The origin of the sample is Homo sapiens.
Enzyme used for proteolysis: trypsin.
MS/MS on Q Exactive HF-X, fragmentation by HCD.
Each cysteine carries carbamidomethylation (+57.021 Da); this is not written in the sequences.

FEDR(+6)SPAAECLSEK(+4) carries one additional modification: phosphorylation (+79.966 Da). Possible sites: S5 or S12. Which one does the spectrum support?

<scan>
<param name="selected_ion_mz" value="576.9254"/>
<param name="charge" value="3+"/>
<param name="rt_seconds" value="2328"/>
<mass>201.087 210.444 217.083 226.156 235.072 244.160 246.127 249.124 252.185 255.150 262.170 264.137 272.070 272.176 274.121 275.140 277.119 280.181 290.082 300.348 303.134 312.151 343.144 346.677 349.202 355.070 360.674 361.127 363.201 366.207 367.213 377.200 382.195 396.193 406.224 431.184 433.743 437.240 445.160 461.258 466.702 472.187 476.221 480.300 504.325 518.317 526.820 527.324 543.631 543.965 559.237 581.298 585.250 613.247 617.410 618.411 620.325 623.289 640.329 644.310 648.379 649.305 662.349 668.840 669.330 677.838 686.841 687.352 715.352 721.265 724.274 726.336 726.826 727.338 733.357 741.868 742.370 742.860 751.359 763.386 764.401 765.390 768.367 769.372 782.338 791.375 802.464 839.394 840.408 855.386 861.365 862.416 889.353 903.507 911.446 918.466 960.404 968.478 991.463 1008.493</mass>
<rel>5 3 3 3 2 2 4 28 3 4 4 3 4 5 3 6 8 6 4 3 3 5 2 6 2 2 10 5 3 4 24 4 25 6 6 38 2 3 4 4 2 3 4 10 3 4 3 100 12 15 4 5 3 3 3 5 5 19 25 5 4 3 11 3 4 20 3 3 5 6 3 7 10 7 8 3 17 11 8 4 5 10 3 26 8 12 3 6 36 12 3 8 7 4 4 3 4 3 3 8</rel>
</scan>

A fit to y5 at 640.329, y6 at 769.372 and y7 at 840.408 is obtained with S5 and not with S12. Site assignment: S5 (FEDR(+6)S(ph)PAAECLSEK(+4)).

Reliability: 0.99
Annotation:
840.408,y7
249.124,a2
769.372,y6
640.329,y5
367.213,y3
677.838,y12-H3PO4^2
623.289,b5-H3PO4
791.375,b7-H3PO4
726.826,y12^2
360.674,b6-H3PO4^2
480.300,y4
862.416,b8-H3PO4
1008.493,y9
782.338,y13-H2O^2
277.119,b2
751.359,y6-H2O
889.353,b7
721.265,b5
280.181,y2
396.193,b7-H3PO4^2
312.151,b5-H3PO4^2
620.325,y11-H3PO4^2
201.087,internal AE
290.082,internal EC
911.446,y8
246.127,internal CL-CO
272.070,internal EC-H2O
262.170,y2-H2O
991.463,b9-H3PO4
472.187,b8-NH3^2
217.083,internal SE
274.121,internal CL
861.365,a7
349.202,y3-H2O